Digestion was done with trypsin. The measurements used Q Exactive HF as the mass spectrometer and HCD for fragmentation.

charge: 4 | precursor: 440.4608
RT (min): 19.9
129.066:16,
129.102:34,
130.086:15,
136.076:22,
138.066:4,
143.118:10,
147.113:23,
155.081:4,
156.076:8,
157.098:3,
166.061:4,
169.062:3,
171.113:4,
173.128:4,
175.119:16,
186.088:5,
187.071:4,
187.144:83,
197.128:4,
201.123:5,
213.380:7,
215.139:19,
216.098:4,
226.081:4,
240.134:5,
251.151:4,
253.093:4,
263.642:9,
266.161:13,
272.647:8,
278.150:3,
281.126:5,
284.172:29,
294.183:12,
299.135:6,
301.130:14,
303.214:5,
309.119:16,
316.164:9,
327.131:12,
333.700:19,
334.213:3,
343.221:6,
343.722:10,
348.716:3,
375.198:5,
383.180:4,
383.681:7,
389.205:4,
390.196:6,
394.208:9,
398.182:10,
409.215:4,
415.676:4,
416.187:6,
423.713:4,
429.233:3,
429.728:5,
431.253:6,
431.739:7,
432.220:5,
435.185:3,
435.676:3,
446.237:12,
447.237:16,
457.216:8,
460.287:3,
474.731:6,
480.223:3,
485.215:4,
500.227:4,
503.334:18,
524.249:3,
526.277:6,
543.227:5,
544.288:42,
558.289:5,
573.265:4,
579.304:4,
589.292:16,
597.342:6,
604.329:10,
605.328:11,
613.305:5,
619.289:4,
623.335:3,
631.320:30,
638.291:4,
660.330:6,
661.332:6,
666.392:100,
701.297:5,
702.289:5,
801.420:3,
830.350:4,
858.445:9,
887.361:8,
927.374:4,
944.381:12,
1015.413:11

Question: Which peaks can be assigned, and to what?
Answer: 147.113: y1, 284.172: y2, 447.237: y3, 544.288: y4, 272.647: y4^2+, 631.320: y5, 316.164: y5^2+, 801.420: y7, 858.445: y8, 429.728: y8^2+, 129.066: b2, 500.227: b5, 1015.413: b11, 129.102: y1-H2O, 130.086: y1-NH3, 266.161: y2-H2O, 526.277: y4-H2O, 613.305: y5-H2O, 398.182: internal PYH, 485.215: internal SPYH, 136.076: imm. Y

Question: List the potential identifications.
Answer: AGAYHNTGEGGLSPYHK
ID confidence: 99%

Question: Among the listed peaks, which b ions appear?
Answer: b2, b5 and b11.

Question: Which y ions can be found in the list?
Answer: y1, y2, y3, y4, y5, y7 and y8.

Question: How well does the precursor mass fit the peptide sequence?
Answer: m/z (calc) = 440.4603; error = +1.1 ppm.